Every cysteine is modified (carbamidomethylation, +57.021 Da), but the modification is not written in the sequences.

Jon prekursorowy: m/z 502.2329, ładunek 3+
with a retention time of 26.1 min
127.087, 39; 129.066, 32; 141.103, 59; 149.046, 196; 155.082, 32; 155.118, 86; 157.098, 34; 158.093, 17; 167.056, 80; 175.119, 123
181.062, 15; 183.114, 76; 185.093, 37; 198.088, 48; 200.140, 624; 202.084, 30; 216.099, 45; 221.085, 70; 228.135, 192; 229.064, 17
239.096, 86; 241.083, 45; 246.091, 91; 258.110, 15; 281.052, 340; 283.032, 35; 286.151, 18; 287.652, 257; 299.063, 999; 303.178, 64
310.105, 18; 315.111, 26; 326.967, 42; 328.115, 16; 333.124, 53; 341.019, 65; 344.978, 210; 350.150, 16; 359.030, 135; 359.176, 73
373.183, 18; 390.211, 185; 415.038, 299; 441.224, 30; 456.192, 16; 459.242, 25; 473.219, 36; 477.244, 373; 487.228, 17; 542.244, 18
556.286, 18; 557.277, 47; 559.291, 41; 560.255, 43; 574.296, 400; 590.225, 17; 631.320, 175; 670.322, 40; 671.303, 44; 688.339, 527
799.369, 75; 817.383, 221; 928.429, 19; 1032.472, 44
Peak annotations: 175.119 -> y1 +R; 303.178 -> y2 +Q; 390.211 -> y3 +S; 477.244 -> y4 +S; 574.296 -> y5 +P; 287.652 -> y5²⁺; 631.320 -> y6 +G; 688.339 -> y7 +G; 817.383 -> y8 +E; 1032.472 -> y10 +SQ; 228.135 -> b2 +NI; 359.176 -> b3 +M; 473.219 -> b4 +N; 560.255 -> b5 +S; 158.093 -> y1-NH3; 286.151 -> y2-NH3; 373.183 -> y3-NH3; 556.286 -> y5-H2O; 670.322 -> y7-H2O; 799.369 -> y8-H2O; 456.192 -> b4-NH3; 542.244 -> b5-H2O; 200.140 -> a2; 127.087 -> int. GP-CO; 155.082 -> int. GP; 157.098 -> int. PS-CO; 185.093 -> int. PS; 198.088 -> int. SQ-H2O; 202.084 -> int. NS; 216.099 -> int. SQ; 246.091 -> int. MN; 258.110 -> int. QE; 315.111 -> int. MNS-H2O; 333.124 -> int. MNS
Best hit: NIMNSQEGGPSSQR, probability 99%
Modified residues: none; Precursor error: +2.2 ppm; Explained intensity: 56%; Bond coverage: 12 of 13; Taxon: Homo sapiens; Measured neutral mass: 1503.677 Da; Order taken from the database: N1-I2

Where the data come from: The sample material stems from Homo sapiens. Fragmentation = HCD.